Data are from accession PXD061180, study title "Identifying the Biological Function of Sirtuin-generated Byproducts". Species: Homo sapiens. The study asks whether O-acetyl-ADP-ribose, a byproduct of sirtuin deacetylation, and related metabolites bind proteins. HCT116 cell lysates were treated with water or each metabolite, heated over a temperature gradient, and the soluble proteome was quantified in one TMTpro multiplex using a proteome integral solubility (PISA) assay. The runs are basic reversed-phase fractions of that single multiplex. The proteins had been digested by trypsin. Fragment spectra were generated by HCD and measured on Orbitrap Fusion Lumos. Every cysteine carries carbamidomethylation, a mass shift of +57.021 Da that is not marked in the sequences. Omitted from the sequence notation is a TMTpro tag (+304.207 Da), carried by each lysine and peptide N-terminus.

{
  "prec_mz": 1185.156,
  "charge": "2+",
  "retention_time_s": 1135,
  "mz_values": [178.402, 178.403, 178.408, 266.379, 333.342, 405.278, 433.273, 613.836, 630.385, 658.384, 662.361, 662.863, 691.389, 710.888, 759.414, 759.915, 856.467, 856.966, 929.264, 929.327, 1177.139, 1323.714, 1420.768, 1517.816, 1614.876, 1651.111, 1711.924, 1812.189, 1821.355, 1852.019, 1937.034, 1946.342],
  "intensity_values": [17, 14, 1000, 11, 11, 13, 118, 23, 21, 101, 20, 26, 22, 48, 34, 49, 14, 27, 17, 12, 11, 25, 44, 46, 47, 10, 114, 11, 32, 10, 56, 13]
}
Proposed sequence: QPQPPPPPPPAAAQPPPGAPR (very likely, 90%)
Elemental formula: C103[13C]7H170N28[15N]2O28
Explained intensity: 42%
Cleavages seen: 8 of 20
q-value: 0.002
Species: Homo sapiens
Measured neutral mass: 2368.297 Da
Order not fixed by the main ion series: P2-Q3, P9-Q14, P15-R21
Assigned peaks:
y7: 691.389
y13++: 613.836
y14: 1323.714
y14++: 662.361
y15: 1420.768
y15++: 710.888
y16: 1517.816
y16++: 759.414
y17: 1614.876
y18: 1711.924
y18++: 856.467
y20: 1937.034
b1: 433.273
b3: 658.384
a1: 405.278
a3: 630.385
y14++ M+1: 662.863
y16++ M+1: 759.915
y18++ M+1: 856.966